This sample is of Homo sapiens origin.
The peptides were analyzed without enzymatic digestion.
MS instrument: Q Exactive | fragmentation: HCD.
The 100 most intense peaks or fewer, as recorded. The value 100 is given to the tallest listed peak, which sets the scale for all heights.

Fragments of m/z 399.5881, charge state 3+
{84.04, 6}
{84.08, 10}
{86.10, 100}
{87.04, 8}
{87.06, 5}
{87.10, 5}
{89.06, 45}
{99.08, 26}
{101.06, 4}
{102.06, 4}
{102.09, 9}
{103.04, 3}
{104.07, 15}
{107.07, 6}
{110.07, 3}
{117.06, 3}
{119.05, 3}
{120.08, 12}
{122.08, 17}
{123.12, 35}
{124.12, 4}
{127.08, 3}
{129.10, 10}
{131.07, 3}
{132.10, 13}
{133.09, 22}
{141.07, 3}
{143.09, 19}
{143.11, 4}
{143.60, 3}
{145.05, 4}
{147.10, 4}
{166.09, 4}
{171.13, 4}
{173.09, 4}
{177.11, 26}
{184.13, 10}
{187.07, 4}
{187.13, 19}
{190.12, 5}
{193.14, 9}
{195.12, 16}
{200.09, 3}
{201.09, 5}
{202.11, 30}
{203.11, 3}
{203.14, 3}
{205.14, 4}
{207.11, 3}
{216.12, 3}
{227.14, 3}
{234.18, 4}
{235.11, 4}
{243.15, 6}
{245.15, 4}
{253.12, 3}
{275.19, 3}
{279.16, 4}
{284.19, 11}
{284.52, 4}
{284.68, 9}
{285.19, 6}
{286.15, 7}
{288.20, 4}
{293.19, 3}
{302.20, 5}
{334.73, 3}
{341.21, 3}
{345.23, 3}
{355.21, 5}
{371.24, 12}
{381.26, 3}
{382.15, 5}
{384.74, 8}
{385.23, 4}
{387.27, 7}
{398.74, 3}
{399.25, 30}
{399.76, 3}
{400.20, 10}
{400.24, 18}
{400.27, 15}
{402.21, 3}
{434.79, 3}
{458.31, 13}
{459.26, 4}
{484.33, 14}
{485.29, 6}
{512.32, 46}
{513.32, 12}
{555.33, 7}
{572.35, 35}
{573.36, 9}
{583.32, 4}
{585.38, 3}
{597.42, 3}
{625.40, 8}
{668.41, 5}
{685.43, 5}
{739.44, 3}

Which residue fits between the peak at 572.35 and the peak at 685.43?
The gap comes to 113.08. The residue that fits is leucine or isoleucine (L/I), residue mass 113.08.

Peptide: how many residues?
A total of 10 residues.

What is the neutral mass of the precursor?
1195.742 Da, found by subtracting 1.00728 from the m/z and multiplying the difference by 3.

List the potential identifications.
REIIINAVRI, probability 99%

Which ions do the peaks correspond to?
y1 +I (132.10), y2 +R (288.20), y3 +V (387.27), y4 +A (458.31), y5 +N (572.35), y6 +I (685.43), b2 +RE (286.15), b4 +II (512.32), b5 +I (625.40), b6 +N (739.44), y5-17 (555.33), y6-17 (668.41), a3 (371.24), a4 (484.33), immonium E-18 (84.04), immonium L/I (86.10), immonium N (87.06), immonium E (102.06), immonium L/I+i (87.10), b4+i (513.32), y5+i (573.36)